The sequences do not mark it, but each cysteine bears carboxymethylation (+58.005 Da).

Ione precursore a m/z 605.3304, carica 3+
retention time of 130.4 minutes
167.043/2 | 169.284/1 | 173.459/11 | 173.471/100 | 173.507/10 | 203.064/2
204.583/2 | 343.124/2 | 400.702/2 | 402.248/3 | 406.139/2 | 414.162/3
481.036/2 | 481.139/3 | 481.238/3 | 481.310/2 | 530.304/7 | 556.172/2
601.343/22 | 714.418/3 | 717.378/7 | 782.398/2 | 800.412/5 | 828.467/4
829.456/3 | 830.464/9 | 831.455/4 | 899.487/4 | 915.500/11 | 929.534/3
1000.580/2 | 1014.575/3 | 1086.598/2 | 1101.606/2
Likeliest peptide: SDGTAILAAVSNIAQNIR
Confidence: 90%
Not ruled out: n/a
Modified residues: none
Precursor error: -0.0 ppm
Matched intensity: 29%
Cleavages seen: 8 of 17
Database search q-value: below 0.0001
Measured neutral mass: 1812.969 Da
Order not shown by the fragments: S1-D2, G3-A9, N16-R18
Assigned peaks: {"y3+": 402.248, "y4+": 530.304, "y5+": 601.343, "y6+": 714.418, "y7+": 828.467, "y8+": 915.500, "y9+": 1014.575, "b2+": 203.064, "b9+": 800.412, "b10+": 899.487, "b4-H2O+": 343.124, "b5-H2O+": 414.162, "b9-H2O+": 782.398}

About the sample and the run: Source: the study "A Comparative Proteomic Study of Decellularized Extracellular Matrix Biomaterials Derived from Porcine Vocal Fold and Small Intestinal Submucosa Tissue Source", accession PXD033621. The sample derives from Sus scrofa. Recorded for this sample: material: vocal fold; treatment: decellularized. The proteins underwent trypsin digestion. The instrument in this experiment was Orbitrap Fusion.